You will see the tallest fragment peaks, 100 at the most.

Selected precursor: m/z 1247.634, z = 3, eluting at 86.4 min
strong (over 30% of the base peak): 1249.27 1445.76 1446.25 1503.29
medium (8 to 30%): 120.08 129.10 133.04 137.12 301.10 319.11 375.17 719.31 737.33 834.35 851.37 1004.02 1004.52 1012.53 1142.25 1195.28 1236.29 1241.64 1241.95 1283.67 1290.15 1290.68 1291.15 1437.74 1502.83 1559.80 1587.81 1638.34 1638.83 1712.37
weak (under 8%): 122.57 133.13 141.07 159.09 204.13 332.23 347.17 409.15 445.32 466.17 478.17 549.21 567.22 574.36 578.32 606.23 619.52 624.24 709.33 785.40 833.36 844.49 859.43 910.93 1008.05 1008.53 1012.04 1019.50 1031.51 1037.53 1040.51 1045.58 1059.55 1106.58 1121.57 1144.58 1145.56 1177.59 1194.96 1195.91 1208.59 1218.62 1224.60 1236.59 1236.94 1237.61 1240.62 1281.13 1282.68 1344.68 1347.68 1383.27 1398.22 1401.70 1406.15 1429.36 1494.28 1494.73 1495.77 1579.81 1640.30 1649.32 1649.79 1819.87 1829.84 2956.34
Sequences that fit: {"ASC(cam)FTGLNPTIVQEYTKREEEIEQLTEELKGK": "90%"}
Elemental formula: C162H262N42O57S | Theoretical neutral mass: 3739.8615 Da | Matched intensity: 39% | Source protein: Structural maintenance of chromosomes protein 5 (SMC5, Q8IY18) | Position in protein: 879-910 | Organism: Homo sapiens | Measured neutral mass: 3739.880 Da | Residues whose order the peaks leave open: A1-C3, P9-I11, Q13-E23, Q24-E27, G31-K32
Matched peaks: 1445.76 y24++, 1638.83 y28++ iso1, 1241.64 p-H2O+++, 301.10 b3-H2O, 133.04 imm(C(cam)), 319.11 b3, 1241.95 p-NH3+++, 1587.81 y27++, 737.33 b7, 851.37 b8, 129.10 y1-H2O, 1290.15 y21++, 719.31 b7-H2O, 120.08 imm(F), 1638.34 y28++, 834.35 b8-NH3, 1640.30 b28-NH3++, 606.23 b6-H2O, 466.17 b4, 1240.62 y20++, 624.24 b6, 567.22 b5, 204.13 y2, 1494.28 y25-NH3++, 1281.13 y21-H2O++, 332.23 y3, 833.36 b8-H2O, 709.33 a7, 549.21 b5-H2O, 1045.58 y9, 445.32 y4, 574.36 y5, 409.15 internal-C(cam)FT, 141.07 b2-H2O

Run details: The sample was prepared from Homo sapiens. Sample conditions: extract: whole proteome; method: triplex SILAC (light/medium/heavy), basic reversed-phase fractionation, Q Exactive; silac mix: light DMSO, medium lenalidomide 1 uM, heavy lenalidomide 10 uM; fraction: 11. Digested with trypsin. How were the ions fragmented? By HCD.